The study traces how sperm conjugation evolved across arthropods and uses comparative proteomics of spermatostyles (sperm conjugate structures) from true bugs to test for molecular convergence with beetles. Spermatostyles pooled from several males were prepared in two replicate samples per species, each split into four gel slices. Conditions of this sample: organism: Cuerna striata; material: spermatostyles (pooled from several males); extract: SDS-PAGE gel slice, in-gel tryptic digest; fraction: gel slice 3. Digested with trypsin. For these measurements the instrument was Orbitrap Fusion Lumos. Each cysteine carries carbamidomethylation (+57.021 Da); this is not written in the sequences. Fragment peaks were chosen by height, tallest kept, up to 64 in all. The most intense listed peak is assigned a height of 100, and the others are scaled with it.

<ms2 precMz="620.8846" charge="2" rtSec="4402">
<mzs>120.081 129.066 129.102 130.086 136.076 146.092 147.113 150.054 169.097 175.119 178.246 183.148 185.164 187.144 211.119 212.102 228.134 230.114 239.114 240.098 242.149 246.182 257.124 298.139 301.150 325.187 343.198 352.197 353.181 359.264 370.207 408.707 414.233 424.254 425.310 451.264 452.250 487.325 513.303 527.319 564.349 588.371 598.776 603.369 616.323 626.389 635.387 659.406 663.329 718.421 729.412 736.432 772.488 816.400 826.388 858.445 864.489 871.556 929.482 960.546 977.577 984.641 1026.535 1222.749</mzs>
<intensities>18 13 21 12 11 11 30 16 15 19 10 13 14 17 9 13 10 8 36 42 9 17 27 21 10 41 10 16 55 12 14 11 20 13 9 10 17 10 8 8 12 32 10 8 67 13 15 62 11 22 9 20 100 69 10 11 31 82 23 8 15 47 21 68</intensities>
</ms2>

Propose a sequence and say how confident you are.
QQIVLATQLVK (very high)

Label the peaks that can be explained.
129.102 is y1-H2O, 130.086 is y1-NH3, 147.113 is y1, 212.102 is int(TQ-H2O), 230.114 is int(TQ), 239.114 is b2-H2O, 240.098 is b2-NH3, 242.149 is int(QI), 246.182 is y2, 257.124 is b2, 301.150 is int(ATQ), 325.187 is int(TQL-H2O), 343.198 is int(TQL), 352.197 is b3-H2O, 353.181 is b3-NH3, 359.264 is y3, 370.207 is b3, 414.233 is int(LATQ), 451.264 is b4-H2O, 452.250 is b4-NH3, 487.325 is y4, 564.349 is b5-H2O, 588.371 is y5, 635.387 is b6-H2O, 659.406 is y6, 736.432 is b7-H2O, 772.488 is y7, 864.489 is b8-H2O, 871.556 is y8, 977.577 is b9-H2O, 984.641 is y9

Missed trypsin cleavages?
It has none.

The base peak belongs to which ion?
The ion observed at m/z 772.488 is y7. It represents the last 7 residues (LATQLVK), charge 1+.